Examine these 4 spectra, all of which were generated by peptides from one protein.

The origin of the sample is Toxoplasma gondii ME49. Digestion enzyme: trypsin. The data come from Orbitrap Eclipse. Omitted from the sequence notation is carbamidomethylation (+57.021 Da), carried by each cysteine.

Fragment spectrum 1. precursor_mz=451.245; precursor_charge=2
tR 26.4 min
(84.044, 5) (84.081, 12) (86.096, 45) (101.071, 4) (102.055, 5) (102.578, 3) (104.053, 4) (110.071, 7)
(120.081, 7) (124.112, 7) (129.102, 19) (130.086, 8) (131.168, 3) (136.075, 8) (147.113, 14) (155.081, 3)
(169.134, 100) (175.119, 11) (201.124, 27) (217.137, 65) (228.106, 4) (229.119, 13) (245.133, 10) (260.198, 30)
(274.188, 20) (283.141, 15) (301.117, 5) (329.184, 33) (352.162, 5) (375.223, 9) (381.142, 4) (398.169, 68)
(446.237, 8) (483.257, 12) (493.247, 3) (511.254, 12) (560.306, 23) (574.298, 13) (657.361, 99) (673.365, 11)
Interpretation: LMPGQDIK
P(correct): 0.99
Peak labels: imm Q-17 (84.044), imm K-17 (84.081), imm L/I (86.096), imm Q (101.071), imm M (104.053), y1-18 (129.102), y1-17 (130.086), y1 (147.113), internal-PG (155.081), internal-DI-28 (201.124), a2 (217.137), internal-DI (229.119), b2 (245.133), y2 (260.198), internal-PGQ (283.141), internal-GQD (301.117), y6^2 (329.184), y3 (375.223), internal-PGQD (398.169), internal-PGQDI (511.254), y5 (560.306), y6 (657.361)

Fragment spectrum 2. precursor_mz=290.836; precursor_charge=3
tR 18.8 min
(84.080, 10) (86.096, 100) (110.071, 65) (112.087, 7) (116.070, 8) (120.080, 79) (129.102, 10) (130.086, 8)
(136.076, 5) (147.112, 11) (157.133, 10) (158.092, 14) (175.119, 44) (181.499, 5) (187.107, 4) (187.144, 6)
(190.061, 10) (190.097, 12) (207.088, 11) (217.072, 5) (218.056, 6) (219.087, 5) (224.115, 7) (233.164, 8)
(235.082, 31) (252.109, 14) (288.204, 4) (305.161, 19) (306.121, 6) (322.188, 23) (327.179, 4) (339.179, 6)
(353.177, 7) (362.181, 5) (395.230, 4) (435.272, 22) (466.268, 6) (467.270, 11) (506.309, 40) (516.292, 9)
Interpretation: INHALFR
P(correct): 0.98
Peak labels: imm L/I (86.096), imm H (110.071), imm R-17 (112.087), imm F (120.080), y1-17 (158.092), y1 (175.119), internal-NH-28 (224.115), internal-NH (252.109), y2-17 (305.161), y2 (322.188), y3 (435.272), y4 (506.309)

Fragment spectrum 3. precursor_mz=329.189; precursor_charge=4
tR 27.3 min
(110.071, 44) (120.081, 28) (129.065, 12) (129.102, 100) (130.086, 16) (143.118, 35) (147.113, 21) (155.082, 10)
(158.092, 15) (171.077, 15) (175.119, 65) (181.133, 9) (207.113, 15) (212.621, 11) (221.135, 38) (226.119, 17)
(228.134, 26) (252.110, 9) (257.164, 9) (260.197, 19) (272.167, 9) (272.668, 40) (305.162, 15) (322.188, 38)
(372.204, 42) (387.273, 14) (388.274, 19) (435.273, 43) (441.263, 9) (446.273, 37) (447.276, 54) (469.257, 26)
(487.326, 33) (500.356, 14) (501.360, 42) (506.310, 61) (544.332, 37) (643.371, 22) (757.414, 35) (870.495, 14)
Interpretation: VTDKINHALFR
P(correct): 0.99
Peak labels: imm H (110.071), imm F (120.081), y1-17 (158.092), y1 (175.119), y2-17 (305.162), y2 (322.188), y3 (435.273), internal-HALF (469.257), y4 (506.310), y5 (643.371), y6 (757.414), y7 (870.495)

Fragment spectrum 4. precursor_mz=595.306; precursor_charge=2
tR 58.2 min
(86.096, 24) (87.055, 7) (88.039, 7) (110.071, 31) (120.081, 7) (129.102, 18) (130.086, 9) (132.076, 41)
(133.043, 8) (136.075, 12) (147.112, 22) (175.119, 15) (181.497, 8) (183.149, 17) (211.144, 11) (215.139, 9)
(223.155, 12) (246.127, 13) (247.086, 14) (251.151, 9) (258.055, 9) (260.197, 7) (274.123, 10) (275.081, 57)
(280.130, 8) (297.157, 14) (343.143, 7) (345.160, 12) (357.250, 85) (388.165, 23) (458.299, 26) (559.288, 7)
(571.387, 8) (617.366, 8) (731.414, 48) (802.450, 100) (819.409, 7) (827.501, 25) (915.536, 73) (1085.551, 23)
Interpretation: NCLACLTPIK
P(correct): 0.99
Peak labels: imm L/I (86.096), a1 (87.055), y1-18 (129.102), y1-17 (130.086), imm C(cam) (133.043), y1 (147.112), internal-PI-28 (183.149), internal-PI (211.144), internal-LT (215.139), internal-CL-28 (246.127), a2 (247.086), b2-17 (258.055), y2 (260.197), internal-CL (274.123), b2 (275.081), internal-CLA (345.160), y3 (357.250), b3 (388.165), y4 (458.299), y5 (571.387), y6 (731.414), y7 (802.450), y8 (915.536)

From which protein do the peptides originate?
Succinate dehydrogenase [ubiquinone] iron-sulfur subunit, mitochondrial (TGME49_215280, A0A125YH79).

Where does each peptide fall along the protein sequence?
NCLACLTPIK (111-120), LMPGQDIK (131-138), VTDKINHALFR (150-160), INHALFR (154-160).

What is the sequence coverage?
29 of 342 amino acid residues (8%).